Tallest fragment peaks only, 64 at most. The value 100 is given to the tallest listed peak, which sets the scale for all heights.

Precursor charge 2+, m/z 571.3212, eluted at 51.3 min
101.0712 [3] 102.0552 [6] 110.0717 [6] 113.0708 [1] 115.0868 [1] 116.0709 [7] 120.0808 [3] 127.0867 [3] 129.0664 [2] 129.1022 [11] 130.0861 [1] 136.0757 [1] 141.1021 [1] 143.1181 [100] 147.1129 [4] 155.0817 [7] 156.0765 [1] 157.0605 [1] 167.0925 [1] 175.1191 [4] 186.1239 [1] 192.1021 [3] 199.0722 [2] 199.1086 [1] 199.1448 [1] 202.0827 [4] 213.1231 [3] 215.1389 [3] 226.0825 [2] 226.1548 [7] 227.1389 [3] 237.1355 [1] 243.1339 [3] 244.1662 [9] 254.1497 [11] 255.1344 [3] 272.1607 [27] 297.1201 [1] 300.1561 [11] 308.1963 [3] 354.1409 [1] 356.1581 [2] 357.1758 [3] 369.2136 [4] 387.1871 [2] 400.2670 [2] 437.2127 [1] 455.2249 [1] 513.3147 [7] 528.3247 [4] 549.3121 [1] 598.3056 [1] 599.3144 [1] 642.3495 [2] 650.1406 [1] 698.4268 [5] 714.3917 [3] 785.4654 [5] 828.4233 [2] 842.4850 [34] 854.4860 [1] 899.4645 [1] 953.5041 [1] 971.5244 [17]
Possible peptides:
- [Carbamidomethyl]-LEGSGLQRPK 0.90
Formula: C48H84N16O16
Precursor error: +2.4 ppm
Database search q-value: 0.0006
Species: Homo sapiens
Neutral mass: 1140.628 Da
Peak annotations: 101.07 is immonium Q | 102.06 is immonium E | 129.10 is y1-H2O+ | 130.09 is y1-NH3+ | 143.12 is a1+ | 147.11 is y1+ | 202.08 is internal-GSG | 226.15 is y2-H2O+ | 227.14 is y2-NH3+ | 244.17 is y2+ | 272.16 is a2+ | 300.16 is b2+ | 357.18 is b3+ | 400.27 is y3+ | 528.32 is y4+ | 698.43 is y6+ | 785.47 is y7+ | 842.49 is y8+ | 971.52 is y9+

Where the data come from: This one is from Homo sapiens. The sample: material: skin stratum corneum (tape strip); clinical group: normal skin. Proteolysis: trypsin. Instrument and fragmentation method: Q Exactive, HCD.